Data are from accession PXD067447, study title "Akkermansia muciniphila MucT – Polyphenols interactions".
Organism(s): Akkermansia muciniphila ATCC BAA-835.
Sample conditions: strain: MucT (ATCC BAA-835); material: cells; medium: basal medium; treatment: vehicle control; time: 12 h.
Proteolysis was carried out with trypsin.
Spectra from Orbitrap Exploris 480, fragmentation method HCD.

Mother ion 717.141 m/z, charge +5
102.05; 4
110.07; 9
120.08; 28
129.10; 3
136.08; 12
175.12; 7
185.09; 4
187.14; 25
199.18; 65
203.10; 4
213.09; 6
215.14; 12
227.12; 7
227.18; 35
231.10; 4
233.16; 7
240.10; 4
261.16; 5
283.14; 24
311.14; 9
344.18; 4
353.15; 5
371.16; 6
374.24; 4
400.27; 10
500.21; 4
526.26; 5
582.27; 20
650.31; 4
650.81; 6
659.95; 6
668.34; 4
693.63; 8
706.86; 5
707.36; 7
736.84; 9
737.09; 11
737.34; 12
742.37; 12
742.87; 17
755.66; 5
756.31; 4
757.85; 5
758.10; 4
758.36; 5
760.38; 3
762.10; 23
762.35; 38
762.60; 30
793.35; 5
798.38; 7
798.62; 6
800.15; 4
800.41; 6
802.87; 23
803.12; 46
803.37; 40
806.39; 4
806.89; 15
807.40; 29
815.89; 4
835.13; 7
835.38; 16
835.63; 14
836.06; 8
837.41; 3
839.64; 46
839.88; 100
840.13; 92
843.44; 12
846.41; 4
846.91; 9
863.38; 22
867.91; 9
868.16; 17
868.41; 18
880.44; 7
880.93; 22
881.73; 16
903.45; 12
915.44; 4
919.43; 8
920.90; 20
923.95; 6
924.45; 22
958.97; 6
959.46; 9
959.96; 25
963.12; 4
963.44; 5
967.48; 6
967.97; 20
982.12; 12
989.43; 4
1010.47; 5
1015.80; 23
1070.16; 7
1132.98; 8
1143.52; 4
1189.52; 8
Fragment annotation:
175.12	y_1
846.41	y_6
582.27	y_8++
863.38	y_14++
920.90	y_15++
989.43	y_16++
659.95	y_16+++
693.63	y_17+++
1132.98	y_19++
755.66	y_19+++
1189.52	y_20++
793.35	y_20+++
836.06	y_21+++
881.73	y_22+++
919.43	y_23+++
963.12	y_24+++
982.12	y_25+++
1015.80	y_26+++
1070.16	y_27+++
227.18	b_2
374.24	b_3
199.18	a_2
102.05	E immonium
110.07	H immonium
120.08	F immonium
136.08	Y immonium
Call: ILFYTGMIHKIGETHDGSTTTDWMEQERER
Match confidence: very strong, 99%
Other contenders: none found
Elemental formula: C155H237N43O51S2 | Share of listed intensity explained: 25% | Bond coverage: 17 of 29 | Protein's organism: Akkermansia muciniphila | Measured neutral mass: 3580.669 Da | Residues the ladder does not order: G12-E13, G17-D22, W23-M24, E25-E29